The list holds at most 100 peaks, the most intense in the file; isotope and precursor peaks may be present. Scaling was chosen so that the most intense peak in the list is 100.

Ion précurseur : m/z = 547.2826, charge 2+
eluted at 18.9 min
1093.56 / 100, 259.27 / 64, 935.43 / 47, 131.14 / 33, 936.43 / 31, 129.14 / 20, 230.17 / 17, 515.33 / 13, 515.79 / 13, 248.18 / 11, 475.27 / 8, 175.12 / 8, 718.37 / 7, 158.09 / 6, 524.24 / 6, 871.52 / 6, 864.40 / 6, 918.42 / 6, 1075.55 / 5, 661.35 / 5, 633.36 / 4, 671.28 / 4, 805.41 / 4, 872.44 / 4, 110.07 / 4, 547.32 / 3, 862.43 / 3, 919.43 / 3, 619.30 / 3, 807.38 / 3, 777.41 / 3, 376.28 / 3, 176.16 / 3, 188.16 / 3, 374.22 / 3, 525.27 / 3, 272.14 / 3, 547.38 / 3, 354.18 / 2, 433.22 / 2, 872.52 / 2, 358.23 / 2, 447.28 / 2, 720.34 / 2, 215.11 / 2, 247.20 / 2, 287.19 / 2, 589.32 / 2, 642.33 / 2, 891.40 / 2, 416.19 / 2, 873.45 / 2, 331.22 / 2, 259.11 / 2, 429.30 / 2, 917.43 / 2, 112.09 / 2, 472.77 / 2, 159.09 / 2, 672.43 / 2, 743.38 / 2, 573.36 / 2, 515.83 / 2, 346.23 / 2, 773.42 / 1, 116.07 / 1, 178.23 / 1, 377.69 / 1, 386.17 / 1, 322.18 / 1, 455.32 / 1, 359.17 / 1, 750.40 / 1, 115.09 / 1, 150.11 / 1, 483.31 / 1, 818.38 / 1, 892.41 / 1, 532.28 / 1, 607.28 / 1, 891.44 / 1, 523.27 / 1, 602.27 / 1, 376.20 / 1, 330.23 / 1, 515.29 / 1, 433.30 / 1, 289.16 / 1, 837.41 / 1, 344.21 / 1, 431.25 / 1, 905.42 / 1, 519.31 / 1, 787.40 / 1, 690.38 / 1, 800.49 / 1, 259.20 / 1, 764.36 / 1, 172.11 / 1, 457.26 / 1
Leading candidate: (tmt)-GSTWGSGGR
Probability: 0.99
Runners-up: n/a
Calculated monoisotopic mass: 1092.5515 Da
Precursor error: -0.8 ppm
Intensity explained: 46%
Marked peaks: 175.12 = y1 | 289.16 = y3 | 433.22 = y5 | 619.30 = y6 | 720.34 = y7 | 807.38 = y8 | 287.19 = b1 | 374.22 = b2 | 475.27 = b3 | 661.35 = b4 | 718.37 = b5 | 805.41 = b6 | 862.43 = b7 | 158.09 = y1-17 | 215.11 = y2-17 | 272.14 = y3-17 | 359.17 = y4-17 | 416.19 = y5-17 | 602.27 = y6-17 | 457.26 = b3-18 | 787.40 = b6-18 | 259.20 = a1 | 346.23 = a2 | 447.28 = a3 | 633.36 = a4 | 690.38 = a5 | 777.41 = a6 | 1093.56 = prec | 112.09 = imm(R-17) | 159.09 = imm(W) | 230.17 = whole tag | 129.14 = reporter | 131.14 = reporter

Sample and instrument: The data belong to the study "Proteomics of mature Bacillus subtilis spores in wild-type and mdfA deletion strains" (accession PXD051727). The specimen is from Bacillus subtilis PY79. Experimental condition: strain: PY79; material: mature spores; extract: high pH reversed-phase peptide fraction; fraction: 5. Peptides were produced with trypsin as the protease. Instrument for these spectra: Orbitrap Fusion.